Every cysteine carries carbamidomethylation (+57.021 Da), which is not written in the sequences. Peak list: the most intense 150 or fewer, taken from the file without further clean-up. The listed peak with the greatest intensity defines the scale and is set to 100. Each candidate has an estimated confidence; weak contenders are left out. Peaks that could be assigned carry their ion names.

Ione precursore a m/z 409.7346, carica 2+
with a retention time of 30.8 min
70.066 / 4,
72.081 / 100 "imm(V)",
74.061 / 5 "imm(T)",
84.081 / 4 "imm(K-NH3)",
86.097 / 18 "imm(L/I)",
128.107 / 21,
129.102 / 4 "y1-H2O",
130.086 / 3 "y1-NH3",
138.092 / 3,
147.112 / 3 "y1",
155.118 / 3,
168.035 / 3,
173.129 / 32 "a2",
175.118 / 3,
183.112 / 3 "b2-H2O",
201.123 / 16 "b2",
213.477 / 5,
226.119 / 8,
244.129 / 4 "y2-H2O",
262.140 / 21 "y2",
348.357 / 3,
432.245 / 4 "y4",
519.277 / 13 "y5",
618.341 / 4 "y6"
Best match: VTVSGIDK
Conf.: secure
Modifications: none
Monoisotopic mass: 817.4545 Da
Matched intensity: 82%
Precursor neutral mass: 817.455 Da
Residues whose order the peaks leave open: V1-T2, G5-I6

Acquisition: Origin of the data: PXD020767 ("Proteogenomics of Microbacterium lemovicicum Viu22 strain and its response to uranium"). The origin of the sample is Microbacterium sp. LEw-1055. Conditions of this sample: strain: Viu22. The proteins had been digested by trypsin. Source instrument: Q Exactive HF.